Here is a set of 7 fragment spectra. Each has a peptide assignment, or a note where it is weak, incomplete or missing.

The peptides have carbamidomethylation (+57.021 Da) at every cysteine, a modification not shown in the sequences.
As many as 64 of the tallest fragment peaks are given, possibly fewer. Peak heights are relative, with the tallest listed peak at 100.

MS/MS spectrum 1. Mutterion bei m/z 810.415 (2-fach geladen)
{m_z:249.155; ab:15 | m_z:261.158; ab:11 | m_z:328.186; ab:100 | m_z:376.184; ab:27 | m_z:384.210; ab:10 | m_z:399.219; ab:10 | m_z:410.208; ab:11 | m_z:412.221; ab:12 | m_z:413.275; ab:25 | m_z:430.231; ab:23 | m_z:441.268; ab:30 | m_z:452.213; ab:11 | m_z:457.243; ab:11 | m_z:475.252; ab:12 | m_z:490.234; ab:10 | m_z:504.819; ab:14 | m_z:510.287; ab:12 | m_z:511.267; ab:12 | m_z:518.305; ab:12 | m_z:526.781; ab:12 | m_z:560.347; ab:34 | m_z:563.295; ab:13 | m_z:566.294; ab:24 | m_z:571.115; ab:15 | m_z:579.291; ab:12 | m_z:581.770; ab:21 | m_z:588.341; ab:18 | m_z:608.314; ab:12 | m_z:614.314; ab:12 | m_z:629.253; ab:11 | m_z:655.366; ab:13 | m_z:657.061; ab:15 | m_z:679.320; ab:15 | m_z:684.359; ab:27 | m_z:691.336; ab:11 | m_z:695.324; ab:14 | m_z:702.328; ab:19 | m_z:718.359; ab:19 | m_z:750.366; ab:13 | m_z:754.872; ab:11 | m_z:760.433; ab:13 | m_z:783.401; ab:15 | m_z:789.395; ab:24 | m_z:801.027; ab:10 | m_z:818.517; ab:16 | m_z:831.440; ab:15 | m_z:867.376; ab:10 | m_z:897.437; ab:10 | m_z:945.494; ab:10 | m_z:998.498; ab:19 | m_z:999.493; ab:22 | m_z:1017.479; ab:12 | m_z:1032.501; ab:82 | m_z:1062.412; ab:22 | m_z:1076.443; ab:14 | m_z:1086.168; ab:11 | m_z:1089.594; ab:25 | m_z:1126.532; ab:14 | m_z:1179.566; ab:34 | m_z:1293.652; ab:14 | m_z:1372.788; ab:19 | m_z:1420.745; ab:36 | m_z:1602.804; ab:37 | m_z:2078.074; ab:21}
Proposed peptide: LVDLFGWAHLANTY [leaning]
Peak labels: 328.186 = b3, 1032.501 = y9, 1420.745 = b13-H2O, 560.347 = a5, 1179.566 = y10, 441.268 = b4, 413.275 = a4, 789.395 = y7, 581.770 = y10-NH3 2+, 718.359 = y6, 588.341 = b5, 831.440 = b7, 695.324 = y12-H2O 2+, 563.295 = y5-H2O, 511.267 = b9-H2O 2+

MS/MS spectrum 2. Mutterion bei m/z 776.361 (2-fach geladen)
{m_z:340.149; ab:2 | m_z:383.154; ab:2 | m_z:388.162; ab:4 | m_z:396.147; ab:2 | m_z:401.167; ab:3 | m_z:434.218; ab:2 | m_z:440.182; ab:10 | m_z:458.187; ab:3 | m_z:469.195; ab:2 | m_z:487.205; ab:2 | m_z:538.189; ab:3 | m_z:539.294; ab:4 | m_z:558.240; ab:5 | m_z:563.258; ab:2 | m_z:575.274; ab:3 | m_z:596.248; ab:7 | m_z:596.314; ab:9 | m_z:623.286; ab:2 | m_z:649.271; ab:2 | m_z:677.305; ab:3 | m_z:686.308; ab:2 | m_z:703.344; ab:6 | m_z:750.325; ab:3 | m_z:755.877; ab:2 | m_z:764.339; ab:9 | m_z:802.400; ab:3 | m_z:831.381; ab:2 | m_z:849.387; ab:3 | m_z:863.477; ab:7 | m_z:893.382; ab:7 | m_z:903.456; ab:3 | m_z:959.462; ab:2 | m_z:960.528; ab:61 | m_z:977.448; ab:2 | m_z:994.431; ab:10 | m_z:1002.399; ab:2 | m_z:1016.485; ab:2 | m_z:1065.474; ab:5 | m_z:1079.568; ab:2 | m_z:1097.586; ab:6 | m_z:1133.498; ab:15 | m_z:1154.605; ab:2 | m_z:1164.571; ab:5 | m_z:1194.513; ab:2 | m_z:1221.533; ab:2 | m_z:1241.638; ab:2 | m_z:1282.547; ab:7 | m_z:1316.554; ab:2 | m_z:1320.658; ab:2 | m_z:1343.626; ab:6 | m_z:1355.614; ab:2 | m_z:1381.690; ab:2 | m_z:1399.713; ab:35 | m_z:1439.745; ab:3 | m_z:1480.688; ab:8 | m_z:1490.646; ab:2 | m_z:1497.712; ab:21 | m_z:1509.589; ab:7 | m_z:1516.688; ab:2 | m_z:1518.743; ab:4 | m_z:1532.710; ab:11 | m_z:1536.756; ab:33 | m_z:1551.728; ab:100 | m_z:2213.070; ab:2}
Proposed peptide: unknown

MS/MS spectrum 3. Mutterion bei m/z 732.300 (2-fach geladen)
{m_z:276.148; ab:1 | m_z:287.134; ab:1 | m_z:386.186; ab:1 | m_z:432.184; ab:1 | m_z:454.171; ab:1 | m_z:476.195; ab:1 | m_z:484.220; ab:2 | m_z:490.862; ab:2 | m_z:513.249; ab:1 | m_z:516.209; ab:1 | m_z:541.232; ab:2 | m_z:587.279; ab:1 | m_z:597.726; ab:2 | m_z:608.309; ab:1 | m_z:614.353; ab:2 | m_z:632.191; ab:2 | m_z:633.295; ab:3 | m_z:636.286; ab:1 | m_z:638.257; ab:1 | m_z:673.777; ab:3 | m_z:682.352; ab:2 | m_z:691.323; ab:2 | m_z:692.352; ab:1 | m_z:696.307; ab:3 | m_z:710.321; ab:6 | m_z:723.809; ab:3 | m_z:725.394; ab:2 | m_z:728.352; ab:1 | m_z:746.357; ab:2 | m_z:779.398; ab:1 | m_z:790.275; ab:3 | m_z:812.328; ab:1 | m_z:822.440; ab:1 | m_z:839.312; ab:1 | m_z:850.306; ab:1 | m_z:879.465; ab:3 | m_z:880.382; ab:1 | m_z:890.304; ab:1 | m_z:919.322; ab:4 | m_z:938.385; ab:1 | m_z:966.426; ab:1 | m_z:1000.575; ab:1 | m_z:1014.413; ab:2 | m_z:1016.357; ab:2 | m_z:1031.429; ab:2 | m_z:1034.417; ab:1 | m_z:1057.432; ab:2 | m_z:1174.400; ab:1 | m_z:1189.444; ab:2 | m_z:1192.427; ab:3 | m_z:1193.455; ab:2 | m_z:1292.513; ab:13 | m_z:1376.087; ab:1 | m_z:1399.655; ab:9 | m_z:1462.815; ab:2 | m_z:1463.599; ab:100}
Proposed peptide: TAVCIENSCMEK with a sodium ion in place of a proton (+21.982 Da); the site is not settled [tentative]
Peak labels: 1463.599 = parent, 919.322 = y7, 790.275 = y6, 1192.427 = y9, 1014.413 = y8-H2O, 432.184 = b4

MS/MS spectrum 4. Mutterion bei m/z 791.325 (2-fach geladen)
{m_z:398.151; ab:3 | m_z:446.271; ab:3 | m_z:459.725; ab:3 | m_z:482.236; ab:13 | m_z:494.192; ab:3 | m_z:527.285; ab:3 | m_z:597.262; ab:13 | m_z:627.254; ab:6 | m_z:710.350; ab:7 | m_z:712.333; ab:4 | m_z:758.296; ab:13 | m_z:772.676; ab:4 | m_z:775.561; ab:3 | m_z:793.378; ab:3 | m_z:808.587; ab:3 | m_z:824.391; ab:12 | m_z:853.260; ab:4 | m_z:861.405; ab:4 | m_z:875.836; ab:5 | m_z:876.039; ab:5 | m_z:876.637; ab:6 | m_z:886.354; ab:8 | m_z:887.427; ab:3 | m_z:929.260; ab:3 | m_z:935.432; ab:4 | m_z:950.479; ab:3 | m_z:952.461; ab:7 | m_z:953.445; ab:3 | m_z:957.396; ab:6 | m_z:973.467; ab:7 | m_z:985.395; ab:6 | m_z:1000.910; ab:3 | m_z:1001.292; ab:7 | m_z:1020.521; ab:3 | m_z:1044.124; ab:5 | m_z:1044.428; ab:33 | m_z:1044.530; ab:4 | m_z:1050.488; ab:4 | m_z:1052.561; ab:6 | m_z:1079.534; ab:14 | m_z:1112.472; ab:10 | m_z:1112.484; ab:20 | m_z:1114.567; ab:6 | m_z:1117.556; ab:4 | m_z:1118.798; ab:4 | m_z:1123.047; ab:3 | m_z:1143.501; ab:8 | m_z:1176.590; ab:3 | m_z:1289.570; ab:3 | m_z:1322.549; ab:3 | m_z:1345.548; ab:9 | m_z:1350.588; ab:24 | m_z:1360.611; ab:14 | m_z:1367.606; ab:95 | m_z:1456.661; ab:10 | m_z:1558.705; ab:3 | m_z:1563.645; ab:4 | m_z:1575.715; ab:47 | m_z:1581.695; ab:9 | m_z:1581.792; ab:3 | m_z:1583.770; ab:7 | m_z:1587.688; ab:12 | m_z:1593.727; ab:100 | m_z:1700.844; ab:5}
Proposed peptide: no reliable match

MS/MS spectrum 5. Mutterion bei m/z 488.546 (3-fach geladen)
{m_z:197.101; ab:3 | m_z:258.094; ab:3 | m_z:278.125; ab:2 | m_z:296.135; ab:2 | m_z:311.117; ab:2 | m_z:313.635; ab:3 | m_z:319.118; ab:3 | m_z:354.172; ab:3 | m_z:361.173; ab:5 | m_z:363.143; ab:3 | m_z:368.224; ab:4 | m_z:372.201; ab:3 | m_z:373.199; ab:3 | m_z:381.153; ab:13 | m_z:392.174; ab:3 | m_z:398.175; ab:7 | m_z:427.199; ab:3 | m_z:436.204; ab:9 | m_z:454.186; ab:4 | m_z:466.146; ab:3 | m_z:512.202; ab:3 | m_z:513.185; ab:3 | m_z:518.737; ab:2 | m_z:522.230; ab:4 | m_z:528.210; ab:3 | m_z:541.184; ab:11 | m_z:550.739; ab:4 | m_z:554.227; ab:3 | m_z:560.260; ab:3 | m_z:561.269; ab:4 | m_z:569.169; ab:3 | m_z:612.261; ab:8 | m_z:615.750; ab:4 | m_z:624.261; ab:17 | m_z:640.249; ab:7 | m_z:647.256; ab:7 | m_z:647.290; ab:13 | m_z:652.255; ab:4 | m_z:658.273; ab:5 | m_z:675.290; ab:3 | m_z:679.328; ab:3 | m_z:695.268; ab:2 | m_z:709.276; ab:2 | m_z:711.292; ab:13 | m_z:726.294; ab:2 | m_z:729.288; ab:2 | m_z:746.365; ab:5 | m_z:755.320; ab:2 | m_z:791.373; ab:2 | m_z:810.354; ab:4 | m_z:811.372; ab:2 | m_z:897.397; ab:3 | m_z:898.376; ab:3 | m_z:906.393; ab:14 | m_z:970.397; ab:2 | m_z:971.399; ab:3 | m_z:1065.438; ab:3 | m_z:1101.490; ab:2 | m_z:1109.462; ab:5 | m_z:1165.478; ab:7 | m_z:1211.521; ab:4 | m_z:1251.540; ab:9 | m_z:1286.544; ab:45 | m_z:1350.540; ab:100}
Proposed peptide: IGQ[Deamidated]GHCVSGMGM[Oxidation]GR [fairly confident] / IGQGHCVSGMGM[Oxidation]GR with an M+1 precursor [doubtful]
A deamidated peptide is hard to tell from a heavier isotope of the unmodified one.
Intensity explained: 58%
Order not fixed by the main ion series: Q3-G4, G11-R14
Peak labels under the best match: 1350.540 = y13, 1286.544 = y13-CH4SO, 624.261 = y6, 906.393 = y9-CH4SO, 711.292 = y7, 381.153 = internal-GQ[Deamidated]GH, 436.204 = y4, 647.256 = y12 2+, 746.365 = y8-CH4SO, 454.186 = internal-GHCV, 810.354 = y8, 522.230 = y10-CH4SO 2+, 897.397 = b9, 560.260 = y6-CH4SO, 554.227 = y10 2+, 372.201 = y4-CH4SO, 319.118 = b6-NH3 2+, 970.397 = y9

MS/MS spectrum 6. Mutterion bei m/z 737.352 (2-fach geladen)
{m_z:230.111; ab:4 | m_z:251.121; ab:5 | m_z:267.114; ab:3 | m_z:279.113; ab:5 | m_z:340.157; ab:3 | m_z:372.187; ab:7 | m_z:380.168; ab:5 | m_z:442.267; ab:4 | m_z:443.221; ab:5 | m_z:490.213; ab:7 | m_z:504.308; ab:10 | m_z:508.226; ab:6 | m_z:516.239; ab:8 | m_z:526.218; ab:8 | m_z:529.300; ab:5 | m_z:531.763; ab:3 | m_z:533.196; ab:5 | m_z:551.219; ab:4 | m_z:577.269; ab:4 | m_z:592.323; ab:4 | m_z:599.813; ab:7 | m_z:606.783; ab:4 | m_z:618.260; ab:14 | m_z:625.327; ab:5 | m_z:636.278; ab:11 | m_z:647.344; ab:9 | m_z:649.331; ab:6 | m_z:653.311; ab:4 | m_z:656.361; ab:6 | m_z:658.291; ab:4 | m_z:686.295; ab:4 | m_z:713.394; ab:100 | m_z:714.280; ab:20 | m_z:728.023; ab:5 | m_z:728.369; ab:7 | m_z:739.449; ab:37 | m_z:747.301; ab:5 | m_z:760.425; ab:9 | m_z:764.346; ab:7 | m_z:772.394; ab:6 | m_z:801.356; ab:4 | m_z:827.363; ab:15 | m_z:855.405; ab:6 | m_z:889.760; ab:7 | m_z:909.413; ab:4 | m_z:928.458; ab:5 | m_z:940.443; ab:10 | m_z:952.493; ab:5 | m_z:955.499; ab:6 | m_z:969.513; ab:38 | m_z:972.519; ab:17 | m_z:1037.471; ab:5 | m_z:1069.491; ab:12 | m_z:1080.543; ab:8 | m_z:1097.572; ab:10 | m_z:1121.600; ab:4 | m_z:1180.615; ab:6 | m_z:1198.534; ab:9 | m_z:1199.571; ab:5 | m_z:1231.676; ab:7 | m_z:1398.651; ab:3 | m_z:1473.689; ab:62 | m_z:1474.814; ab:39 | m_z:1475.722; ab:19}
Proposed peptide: FKEEIIYECDK [confident]
Intensity explained: 23%
Cleavage: one end was not made by the enzyme
Order not fixed by the main ion series: F1-K2, E8-C9, D10-K11
Peak labels: 1473.689 = parent, 714.280 = y5, 827.363 = y6, 1069.491 = y8, 940.443 = y7, 1198.534 = y9, 647.344 = b5, 760.425 = b6, 551.219 = y4, 606.783 = b9 2+

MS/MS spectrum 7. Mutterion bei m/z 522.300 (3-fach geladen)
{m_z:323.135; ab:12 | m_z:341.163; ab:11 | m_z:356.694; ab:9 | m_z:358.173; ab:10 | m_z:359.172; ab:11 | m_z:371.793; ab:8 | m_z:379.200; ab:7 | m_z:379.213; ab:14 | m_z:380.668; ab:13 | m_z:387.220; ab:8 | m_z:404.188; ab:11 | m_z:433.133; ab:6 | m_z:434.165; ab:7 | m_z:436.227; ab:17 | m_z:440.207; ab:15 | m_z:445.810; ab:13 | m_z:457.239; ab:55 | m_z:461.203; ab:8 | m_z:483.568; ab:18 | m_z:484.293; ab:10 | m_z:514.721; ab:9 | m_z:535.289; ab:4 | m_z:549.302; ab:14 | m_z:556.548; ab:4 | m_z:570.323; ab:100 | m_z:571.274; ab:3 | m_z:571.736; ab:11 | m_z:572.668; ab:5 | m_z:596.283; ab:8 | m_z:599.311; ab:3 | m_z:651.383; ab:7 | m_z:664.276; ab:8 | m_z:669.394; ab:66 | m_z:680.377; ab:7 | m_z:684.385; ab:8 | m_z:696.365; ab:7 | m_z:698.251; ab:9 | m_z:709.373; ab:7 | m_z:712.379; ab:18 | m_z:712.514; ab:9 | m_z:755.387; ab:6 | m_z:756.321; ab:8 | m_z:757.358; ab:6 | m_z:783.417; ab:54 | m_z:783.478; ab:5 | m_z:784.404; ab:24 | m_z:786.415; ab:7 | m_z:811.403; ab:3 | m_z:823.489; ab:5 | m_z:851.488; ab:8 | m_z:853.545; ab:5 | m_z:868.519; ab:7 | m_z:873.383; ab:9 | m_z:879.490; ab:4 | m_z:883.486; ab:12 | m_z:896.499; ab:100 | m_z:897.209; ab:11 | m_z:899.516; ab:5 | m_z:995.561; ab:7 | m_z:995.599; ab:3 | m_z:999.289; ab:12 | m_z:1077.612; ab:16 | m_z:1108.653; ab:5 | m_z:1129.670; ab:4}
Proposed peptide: GLQHLYALVLVN[Ammonia-loss]NK [doubtful] / GLQHLYALVLVNN[Ammonia-loss]K [doubtful]
Too few site-determining ions to place the modification firmly.
Peak labels under the best match: 896.499 = b8, 570.323 = y5, 669.394 = y6, 457.239 = y4, 783.417 = b7, 712.379 = b6, 436.227 = b4, 440.207 = y4-NH3, 358.173 = y3, 356.694 = b6 2+, 684.385 = a6, 995.561 = b9, 1108.653 = b10, 1129.670 = y10

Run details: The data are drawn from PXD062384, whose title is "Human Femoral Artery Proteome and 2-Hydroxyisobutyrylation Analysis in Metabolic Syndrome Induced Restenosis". The biological source of the sample is Homo sapiens. Enzymatic digestion was performed using trypsin. Instrument | timsTOF Pro. Fragments with a clear isotope pattern were recalculated as singly charged ions.